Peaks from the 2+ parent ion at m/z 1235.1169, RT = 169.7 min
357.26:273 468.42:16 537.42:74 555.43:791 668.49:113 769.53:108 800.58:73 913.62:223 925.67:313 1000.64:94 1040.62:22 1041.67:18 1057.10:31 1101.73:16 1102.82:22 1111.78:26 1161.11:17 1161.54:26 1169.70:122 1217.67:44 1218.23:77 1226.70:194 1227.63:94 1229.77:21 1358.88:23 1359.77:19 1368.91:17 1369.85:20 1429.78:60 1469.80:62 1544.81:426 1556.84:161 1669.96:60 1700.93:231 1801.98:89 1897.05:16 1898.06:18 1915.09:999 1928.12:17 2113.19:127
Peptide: GKDLESGLLSTQEADGVTIPTPQL
Confidence: confident
Modified residues: none | Explained intensity: 89% | From protein: AprB (aprB, A6YCU6)
Matched peaks: y3 = 357.26 | y5-H2O = 537.42 | y5 = 555.43 | y6 = 668.49 | y7 = 769.53 | b8 = 800.58 | b9 = 913.62 | y9 = 925.67 | b10 = 1000.64 | y10 = 1040.62 | y10 13C = 1041.67 | b21²⁺ = 1057.10 | b11 = 1101.73 | y11 = 1111.78 | b23²⁺ = 1169.70 | b12 = 1229.77 | b13 = 1358.88 | b13 13C = 1359.77 | b14 = 1429.78 | y14 = 1469.80 | b15 = 1544.81 | y15 = 1556.84 | y16 = 1669.96 | b17 = 1700.93 | b18 = 1801.98 | b19-H2O = 1897.05 | b19 = 1915.09 | b21 = 2113.19

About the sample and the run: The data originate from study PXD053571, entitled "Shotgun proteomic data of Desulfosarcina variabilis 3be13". Sample species: Desulfosarcina variabilis str. Montpellier. Desulfosarcina variabilis 3be13, a sulfate-reducing bacterium, was grown on different organic substrates and analysed by shotgun proteomics. The design compares protein abundance across substrate adaptation conditions with biological replicates. Experimental condition: strain: 3be13; material: cell pellet. The proteins underwent trypsin digestion. Measured on Bruker Daltonics amaZon series. Expect fragment mass errors of up to 0.5 m/z.